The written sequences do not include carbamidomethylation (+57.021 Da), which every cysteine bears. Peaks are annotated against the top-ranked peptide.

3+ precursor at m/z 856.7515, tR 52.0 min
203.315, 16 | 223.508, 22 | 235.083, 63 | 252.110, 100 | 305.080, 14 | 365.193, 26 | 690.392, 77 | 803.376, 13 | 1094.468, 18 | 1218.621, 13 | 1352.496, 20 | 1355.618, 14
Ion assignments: 690.392 y6, 252.110 b2, 365.193 b3, 235.083 b2-NH3
Rank 1: NHIINALGFELDHCEDPVVYGR
Est. probability: 60%
Competing matches: none in contention

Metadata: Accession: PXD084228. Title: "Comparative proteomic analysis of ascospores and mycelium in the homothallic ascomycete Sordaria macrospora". Organism(s): Sordaria macrospora. Recorded for this sample: genotype: wild type; medium: SWG medium. For digestion, trypsin was used. Tandem mass spectra were obtained on Q Exactive HF by means of HCD fragmentation.